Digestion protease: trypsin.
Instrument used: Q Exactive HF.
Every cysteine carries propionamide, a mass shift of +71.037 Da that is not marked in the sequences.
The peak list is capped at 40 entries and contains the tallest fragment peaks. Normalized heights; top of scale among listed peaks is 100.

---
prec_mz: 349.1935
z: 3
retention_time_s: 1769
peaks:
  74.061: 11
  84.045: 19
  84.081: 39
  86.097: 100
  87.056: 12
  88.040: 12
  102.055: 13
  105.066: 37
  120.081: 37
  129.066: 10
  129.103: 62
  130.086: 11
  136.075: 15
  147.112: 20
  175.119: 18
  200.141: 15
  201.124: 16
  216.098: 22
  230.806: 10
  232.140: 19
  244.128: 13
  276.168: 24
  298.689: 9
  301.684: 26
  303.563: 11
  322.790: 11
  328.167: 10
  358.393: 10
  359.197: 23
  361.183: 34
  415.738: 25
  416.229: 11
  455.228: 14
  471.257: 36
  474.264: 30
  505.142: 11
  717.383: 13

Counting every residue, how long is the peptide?
9 residues.

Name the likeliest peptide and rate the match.
SQLDKLEGR 0.99

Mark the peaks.
175.119 (y1+), 232.140 (y2+), 361.183 (y3+), 474.264 (y4+), 301.684 (y5++), 717.383 (y6+), 359.197 (y6++), 415.738 (y7++), 216.098 (b2+), 471.257 (y8-NH3++), 244.128 (int. DK), 84.045 (imm. E-H2O), 84.081 (imm. K-NH3), 86.097 (imm. L/I), 88.040 (imm. D), 102.055 (imm. E)

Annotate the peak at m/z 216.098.
mz=216.098; ion=b2+; description=the first 2 residues (SQ), charge 1+

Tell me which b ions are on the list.
b2.

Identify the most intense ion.
The peak at m/z 86.097 is imm. L/I: the immonium ion of leucine or isoleucine.

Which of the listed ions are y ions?
y1, y2, y3, y4, y5, y6 and y7.